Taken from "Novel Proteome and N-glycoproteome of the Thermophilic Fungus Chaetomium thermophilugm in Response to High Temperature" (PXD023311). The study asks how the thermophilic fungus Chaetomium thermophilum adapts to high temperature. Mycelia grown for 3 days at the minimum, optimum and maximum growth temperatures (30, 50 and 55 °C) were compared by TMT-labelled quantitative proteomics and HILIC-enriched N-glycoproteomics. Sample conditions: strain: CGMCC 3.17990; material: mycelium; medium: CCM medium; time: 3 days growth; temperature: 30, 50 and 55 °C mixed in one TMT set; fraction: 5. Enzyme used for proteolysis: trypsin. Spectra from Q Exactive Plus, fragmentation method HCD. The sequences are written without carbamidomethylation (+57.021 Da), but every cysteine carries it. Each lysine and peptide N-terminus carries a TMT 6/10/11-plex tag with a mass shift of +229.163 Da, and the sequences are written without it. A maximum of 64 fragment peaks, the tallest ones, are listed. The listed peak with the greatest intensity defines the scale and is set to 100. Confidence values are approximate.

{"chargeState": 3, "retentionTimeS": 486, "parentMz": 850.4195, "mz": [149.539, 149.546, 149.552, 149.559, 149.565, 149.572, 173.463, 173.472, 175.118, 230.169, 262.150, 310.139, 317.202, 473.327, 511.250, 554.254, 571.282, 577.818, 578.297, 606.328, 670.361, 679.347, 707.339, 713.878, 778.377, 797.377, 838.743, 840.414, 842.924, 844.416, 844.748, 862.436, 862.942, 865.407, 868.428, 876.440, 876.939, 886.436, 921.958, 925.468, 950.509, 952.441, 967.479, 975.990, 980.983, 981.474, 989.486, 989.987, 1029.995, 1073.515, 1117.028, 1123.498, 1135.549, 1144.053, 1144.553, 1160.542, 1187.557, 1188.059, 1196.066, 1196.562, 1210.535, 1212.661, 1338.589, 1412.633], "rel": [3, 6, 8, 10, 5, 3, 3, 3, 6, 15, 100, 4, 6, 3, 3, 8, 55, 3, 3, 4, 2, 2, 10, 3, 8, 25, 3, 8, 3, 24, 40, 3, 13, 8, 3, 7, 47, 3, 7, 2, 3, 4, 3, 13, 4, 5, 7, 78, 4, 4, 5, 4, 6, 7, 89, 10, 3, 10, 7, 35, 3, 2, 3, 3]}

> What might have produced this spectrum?
SSSSEASSGNSQGKPEPPDSR 0.99

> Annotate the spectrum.
262.150 is y2+, 1144.553 is b19++, 989.987 is b16++, 571.282 is y5+, 876.939 is b14++, 844.748 is parent-NH3+++, 797.377 is y7+, 844.416 is parent-H2O+++, 230.169 is cleaved tag, 707.339 is b5+, 1188.059 is b20++, 554.254 is y5-NH3+, 778.377 is b6+, 865.407 is b7+, 921.958 is y16++, 175.118 is y1+, 1135.549 is b19-H2O++, 317.202 is b1+, 981.474 is b16-NH3++, 1117.028 is y20++, 1073.515 is y19++, 310.139 is PPD internal, 1029.995 is y18++, 606.328 is y9++, 1123.498 is b10+, 952.441 is b8+, 980.983 is b16-H2O++, 1338.589 is b12+, 886.436 is y15++, 868.428 is b14-NH3++, 577.818 is y8++, 1210.535 is b11+, 842.924 is y14++, 578.297 is b4+, 713.878 is y11++, 925.468 is b15++, 670.361 is y10++, 679.347 is a5+

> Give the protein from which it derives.
Lon protease homolog, mitochondrial (PIM1, G0S8D7, Chaetomium thermophilum), residues 115 to 135.

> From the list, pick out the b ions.
b1, b4, b5, b6, b7, b8, b10, b11, b12, b14, b15, b16, b19 and b20.